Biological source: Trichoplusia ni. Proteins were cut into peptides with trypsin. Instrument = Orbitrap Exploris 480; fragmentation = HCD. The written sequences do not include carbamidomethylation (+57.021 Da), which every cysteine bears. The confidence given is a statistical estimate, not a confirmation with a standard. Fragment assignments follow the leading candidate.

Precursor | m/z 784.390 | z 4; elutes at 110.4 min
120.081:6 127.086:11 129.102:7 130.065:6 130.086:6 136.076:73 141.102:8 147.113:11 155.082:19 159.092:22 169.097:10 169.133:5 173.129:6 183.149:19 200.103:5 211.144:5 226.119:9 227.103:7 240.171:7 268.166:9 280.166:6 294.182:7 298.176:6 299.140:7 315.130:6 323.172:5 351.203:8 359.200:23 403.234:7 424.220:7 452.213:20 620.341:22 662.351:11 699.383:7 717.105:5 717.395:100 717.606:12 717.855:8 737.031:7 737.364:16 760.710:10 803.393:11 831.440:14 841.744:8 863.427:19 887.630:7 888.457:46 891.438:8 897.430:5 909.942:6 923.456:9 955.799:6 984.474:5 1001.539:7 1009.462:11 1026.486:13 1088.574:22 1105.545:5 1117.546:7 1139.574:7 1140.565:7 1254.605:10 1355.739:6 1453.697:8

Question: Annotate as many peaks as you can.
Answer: 120.081 -> immonium F, 127.086 -> a2, 129.102 -> y1-H2O, 130.086 -> y1-NH3, 136.076 -> immonium Y, 141.102 -> int PA-CO, 147.113 -> y1, 155.082 -> b2, 169.097 -> int PA, 183.149 -> int PL-CO, 200.103 -> int AQ, 211.144 -> int PL, 226.119 -> b3, 227.103 -> int PE, 268.166 -> int GPI, 280.166 -> int PLS-H2O, 294.182 -> y2, 298.176 -> int PLS, 315.130 -> int DAQ, 323.172 -> b4, 359.200 -> y6++, 424.220 -> a5, 452.213 -> b5, 620.341 -> y5, 662.351 -> b7, 699.383 -> y6-H2O, 717.395 -> y6, 831.440 -> y7, 863.427 -> b9, 888.457 -> y8, 1001.539 -> y9, 1009.462 -> b10-NH3, 1026.486 -> b10, 1088.574 -> y10, 1139.574 -> b11, 1254.605 -> b12, 1355.739 -> y13, 1453.697 -> b14

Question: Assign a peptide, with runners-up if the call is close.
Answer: GPAPEPLSNYLDAQYYGPISIGNPPQTFK (99%)

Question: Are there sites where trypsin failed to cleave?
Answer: The peptide contains none.

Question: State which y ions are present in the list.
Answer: y1, y2, y5, y6, y7, y8, y9, y10 and y13.